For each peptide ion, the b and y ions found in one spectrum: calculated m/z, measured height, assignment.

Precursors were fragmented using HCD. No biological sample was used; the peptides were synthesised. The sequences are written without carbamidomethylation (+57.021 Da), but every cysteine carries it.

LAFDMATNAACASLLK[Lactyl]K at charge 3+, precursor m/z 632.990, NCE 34
moz=147.113 | h=999 | ann=y(1)
moz=185.128 | h=513 | ann=b(2)
moz=347.229 | h=613 | ann=y(2)
moz=447.224 | h=235 | ann=b(4)
moz=460.313 | h=413 | ann=y(3)
moz=573.397 | h=267 | ann=y(4)
moz=649.301 | h=325 | ann=b(6)
moz=660.429 | h=275 | ann=y(5)
moz=731.466 | h=649 | ann=y(6)

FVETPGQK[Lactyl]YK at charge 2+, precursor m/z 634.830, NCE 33
moz=147.113 | h=96 | ann=y(1)
moz=247.144 | h=361 | ann=b(2)
moz=310.176 | h=43 | ann=y(2)
moz=348.190 | h=18 | ann=y(5)++
moz=376.187 | h=113 | ann=b(3)
moz=396.716 | h=208 | ann=y(6)++
moz=447.240 | h=21 | ann=y(7)++
moz=477.234 | h=30 | ann=b(4)
moz=510.292 | h=127 | ann=y(3)
moz=638.351 | h=42 | ann=y(4)
moz=695.372 | h=102 | ann=y(5)
moz=792.425 | h=999 | ann=y(6)
moz=893.473 | h=273 | ann=y(7)
moz=1022.515 | h=342 | ann=y(8)
moz=1121.584 | h=35 | ann=y(9)

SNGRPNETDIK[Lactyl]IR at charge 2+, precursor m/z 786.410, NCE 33
moz=175.119 | h=524 | ann=y(1)
moz=202.082 | h=99 | ann=b(2)
moz=288.203 | h=61 | ann=y(2)
moz=415.205 | h=338 | ann=b(4)
moz=486.212 | h=63 | ann=b(9)++
moz=488.319 | h=98 | ann=y(3)
moz=601.403 | h=891 | ann=y(4)
moz=626.300 | h=50 | ann=b(6)
moz=685.873 | h=64 | ann=y(11)++
moz=755.343 | h=72 | ann=b(7)
moz=817.478 | h=186 | ann=y(6)
moz=971.418 | h=999 | ann=b(9)
moz=1084.502 | h=169 | ann=b(10)
moz=1157.616 | h=795 | ann=y(9)
moz=1284.618 | h=234 | ann=b(11)
moz=1397.702 | h=131 | ann=b(12)

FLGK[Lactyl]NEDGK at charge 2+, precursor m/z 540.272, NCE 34
moz=147.113 | h=999 | ann=y(1)
moz=204.134 | h=115 | ann=y(2)
moz=261.160 | h=123 | ann=b(2)
moz=319.161 | h=105 | ann=y(3)
moz=448.204 | h=41 | ann=y(4)
moz=466.738 | h=59 | ann=y(8)++
moz=518.297 | h=31 | ann=b(4)
moz=562.247 | h=208 | ann=y(5)
moz=762.363 | h=68 | ann=y(6)
moz=819.384 | h=767 | ann=y(7)
moz=932.468 | h=105 | ann=y(8)

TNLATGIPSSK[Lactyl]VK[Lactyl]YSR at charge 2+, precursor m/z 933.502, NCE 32
moz=175.119 | h=67 | ann=y(1)
moz=216.098 | h=247 | ann=b(2)
moz=262.151 | h=43 | ann=y(2)
moz=329.182 | h=180 | ann=b(3)
moz=400.219 | h=54 | ann=b(4)
moz=425.214 | h=51 | ann=y(3)
moz=501.267 | h=33 | ann=b(5)
moz=549.793 | h=4 | ann=y(8)++
moz=558.288 | h=86 | ann=b(6)
moz=598.320 | h=63 | ann=y(9)++
moz=671.372 | h=49 | ann=b(7)
moz=724.399 | h=9 | ann=y(5)
moz=924.515 | h=20 | ann=y(6)
moz=942.489 | h=1 | ann=b(10)
moz=1011.547 | h=7 | ann=y(7)
moz=1098.579 | h=29 | ann=y(8)
moz=1195.632 | h=999 | ann=y(9)
moz=1308.716 | h=36 | ann=y(10)
moz=1365.737 | h=122 | ann=y(11)
moz=1466.785 | h=152 | ann=y(12)
moz=1537.822 | h=55 | ann=y(13)
moz=1650.906 | h=2 | ann=y(14)

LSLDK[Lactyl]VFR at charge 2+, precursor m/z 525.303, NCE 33
moz=175.119 | h=207 | ann=y(1)
moz=201.123 | h=277 | ann=b(2)
moz=311.190 | h=22 | ann=y(4)++
moz=314.207 | h=7 | ann=b(3)
moz=322.187 | h=189 | ann=y(2)
moz=368.703 | h=23 | ann=y(5)++
moz=421.256 | h=182 | ann=y(3)
moz=425.245 | h=75 | ann=y(6)++
moz=429.234 | h=85 | ann=b(4)
moz=468.761 | h=7 | ann=y(7)++
moz=621.372 | h=443 | ann=y(4)
moz=629.350 | h=6 | ann=b(5)
moz=728.419 | h=4 | ann=b(6)
moz=736.399 | h=809 | ann=y(5)
moz=849.483 | h=713 | ann=y(6)
moz=936.515 | h=999 | ann=y(7)

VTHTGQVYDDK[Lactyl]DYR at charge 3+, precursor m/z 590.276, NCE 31
moz=175.119 | h=237 | ann=y(1)
moz=201.123 | h=30 | ann=b(2)
moz=312.659 | h=54 | ann=b(6)++
moz=327.166 | h=82 | ann=y(4)++
moz=338.182 | h=845 | ann=y(2)
moz=384.680 | h=31 | ann=y(5)++
moz=439.230 | h=112 | ann=b(4)
moz=442.193 | h=28 | ann=y(6)++
moz=443.725 | h=11 | ann=b(8)++
moz=453.209 | h=238 | ann=y(3)
moz=496.251 | h=73 | ann=b(5)
moz=523.725 | h=106 | ann=y(7)++
moz=624.310 | h=811 | ann=b(6)
moz=653.325 | h=279 | ann=y(4)
moz=658.810 | h=3 | ann=b(11)++
moz=723.378 | h=655 | ann=b(7)
moz=768.352 | h=462 | ann=y(5)
moz=835.376 | h=15 | ann=y(13)++
moz=883.379 | h=999 | ann=y(6)
moz=886.442 | h=32 | ann=b(8)
moz=1001.469 | h=25 | ann=b(9)
moz=1046.443 | h=438 | ann=y(7)
moz=1116.496 | h=36 | ann=b(10)
moz=1145.511 | h=46 | ann=y(8)
moz=1431.639 | h=7 | ann=y(11)